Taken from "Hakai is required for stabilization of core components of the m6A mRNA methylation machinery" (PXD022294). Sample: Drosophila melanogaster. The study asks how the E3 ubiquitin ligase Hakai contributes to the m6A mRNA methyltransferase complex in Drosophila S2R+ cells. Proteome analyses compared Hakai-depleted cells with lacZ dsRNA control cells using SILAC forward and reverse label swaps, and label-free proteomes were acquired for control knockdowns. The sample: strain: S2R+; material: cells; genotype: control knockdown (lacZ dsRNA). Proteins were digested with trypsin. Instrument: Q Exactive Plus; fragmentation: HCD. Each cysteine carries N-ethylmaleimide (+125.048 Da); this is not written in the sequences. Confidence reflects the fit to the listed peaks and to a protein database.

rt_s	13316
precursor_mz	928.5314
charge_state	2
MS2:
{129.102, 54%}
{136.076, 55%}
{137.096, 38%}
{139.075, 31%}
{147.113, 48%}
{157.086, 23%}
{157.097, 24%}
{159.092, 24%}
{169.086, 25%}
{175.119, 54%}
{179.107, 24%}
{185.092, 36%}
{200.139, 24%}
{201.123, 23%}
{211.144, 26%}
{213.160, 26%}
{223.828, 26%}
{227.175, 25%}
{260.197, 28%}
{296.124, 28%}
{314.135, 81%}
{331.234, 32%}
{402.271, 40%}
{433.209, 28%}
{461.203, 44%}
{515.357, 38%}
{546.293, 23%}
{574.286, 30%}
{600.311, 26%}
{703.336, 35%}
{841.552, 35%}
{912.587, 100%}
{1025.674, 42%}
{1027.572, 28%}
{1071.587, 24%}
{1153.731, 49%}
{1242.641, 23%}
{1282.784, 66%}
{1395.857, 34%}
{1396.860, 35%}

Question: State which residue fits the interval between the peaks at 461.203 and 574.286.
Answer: Gap of 113.083 observed, consistent with residue mass 113.084 for leucine or isoleucine (L/I).

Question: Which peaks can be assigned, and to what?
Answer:
y(1) +K 147.113
y(2) +I 260.197
y(3) +A 331.234
y(4) +A 402.271
y(5) +L 515.357
y(8) +NLV 841.552
y(9) +A 912.587
y(10) +L 1025.674
y(11) +Q 1153.731
y(12) +E 1282.784
y(13) +L 1395.857
b(2) +SP 185.092
b(3) +E 314.135
b(4) +F 461.203
b(5) +L 574.286
b(6) +E 703.336
b(11) 1242.641
y(1)-H2O 129.102
b(3)-H2O 296.124
a(2) 157.097
a(4) 433.209
a(5) 546.293
int LV 213.160
y(13) iso1 1396.860

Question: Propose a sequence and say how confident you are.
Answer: SPEFLEQLANLVLAAIK
Estimated confidence: 0.99

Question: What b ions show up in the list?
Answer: b2, b3, b4, b5, b6 and b11.